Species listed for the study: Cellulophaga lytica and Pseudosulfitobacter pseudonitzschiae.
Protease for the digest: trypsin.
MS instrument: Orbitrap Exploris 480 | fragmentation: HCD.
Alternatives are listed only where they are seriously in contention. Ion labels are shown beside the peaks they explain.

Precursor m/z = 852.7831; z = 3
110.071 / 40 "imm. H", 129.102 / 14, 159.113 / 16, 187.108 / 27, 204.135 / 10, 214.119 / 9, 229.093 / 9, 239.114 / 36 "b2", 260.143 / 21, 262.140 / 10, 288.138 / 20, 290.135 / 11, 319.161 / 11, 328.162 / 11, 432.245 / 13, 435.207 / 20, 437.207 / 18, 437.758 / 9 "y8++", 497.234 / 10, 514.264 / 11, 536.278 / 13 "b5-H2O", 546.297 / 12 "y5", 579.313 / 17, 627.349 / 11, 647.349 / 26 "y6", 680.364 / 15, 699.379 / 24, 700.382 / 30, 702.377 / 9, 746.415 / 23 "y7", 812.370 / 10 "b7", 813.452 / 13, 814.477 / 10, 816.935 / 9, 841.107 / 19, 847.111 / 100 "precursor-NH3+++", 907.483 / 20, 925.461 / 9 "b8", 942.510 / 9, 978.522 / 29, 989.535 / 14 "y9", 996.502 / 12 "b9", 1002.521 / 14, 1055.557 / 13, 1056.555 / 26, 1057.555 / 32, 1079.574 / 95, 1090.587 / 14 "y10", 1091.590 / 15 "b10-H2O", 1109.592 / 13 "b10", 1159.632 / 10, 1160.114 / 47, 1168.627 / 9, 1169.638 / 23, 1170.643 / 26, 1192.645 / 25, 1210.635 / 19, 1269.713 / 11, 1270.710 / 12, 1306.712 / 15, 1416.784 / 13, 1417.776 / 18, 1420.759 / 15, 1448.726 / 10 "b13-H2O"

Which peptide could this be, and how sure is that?
HTTTLEEIAIEDLTDKVTGNSLR (secure)

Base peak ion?
m/z 847.111 corresponds to precursor-NH3+++, i.e. the whole peptide after loss of ammonia.

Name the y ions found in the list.
y5, y6, y7, y8, y9 and y10.

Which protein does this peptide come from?
TrkA-N domain protein (Celly_0538, F0RA44, Cellulophaga lytica), residues 258 to 280.

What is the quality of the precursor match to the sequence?
By calculation the m/z is 852.7766, which means an error of +7.7 ppm.